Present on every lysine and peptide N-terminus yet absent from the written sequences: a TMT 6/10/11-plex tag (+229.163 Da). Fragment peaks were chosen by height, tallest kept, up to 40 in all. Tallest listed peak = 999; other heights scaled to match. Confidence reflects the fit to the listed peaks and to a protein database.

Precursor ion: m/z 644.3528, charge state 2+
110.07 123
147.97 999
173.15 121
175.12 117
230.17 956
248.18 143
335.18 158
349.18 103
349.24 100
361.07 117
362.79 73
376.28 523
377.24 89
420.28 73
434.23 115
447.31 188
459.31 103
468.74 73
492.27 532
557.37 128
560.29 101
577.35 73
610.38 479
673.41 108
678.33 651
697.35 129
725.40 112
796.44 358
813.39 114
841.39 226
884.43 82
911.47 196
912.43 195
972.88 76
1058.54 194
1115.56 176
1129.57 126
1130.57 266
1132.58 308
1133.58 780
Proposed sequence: FDADYAK
P(correct): 0.99
Modifications: only the fixed ones; Elemental formula: C54[13C]8H92N10[15N]2O17; Precursor error: -0.2 ppm; Backbone bonds with an ion: 6 of 6; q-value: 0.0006; Source protein: Sulfotransferase 1A1 (SULT1A1, Q29476); Taxon: Canis lupus; Neutral mass: 1286.691 Da; Residues whose order the peaks leave open: none
Interpreted peaks: y_1 +K at 376.28; y_2 +A at 447.31; y_3 +Y at 610.38; y_4 +D at 725.40; y_5 +A at 796.44; y_6 +D at 911.47; b_1 +F at 377.24; b_2 +D at 492.27; b_4 +AD at 678.33; b_5 +Y at 841.39; b_6 +A at 912.43; a_1 at 349.24; a_5 at 813.39; a_6 at 884.43; cleaved tag at 230.17

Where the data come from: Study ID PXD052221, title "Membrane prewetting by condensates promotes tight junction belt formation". The sample derives from Canis lupus familiaris. Sample conditions: strain: MDCK-II. The proteins were cleaved with trypsin. The instrument was Orbitrap Fusion Lumos.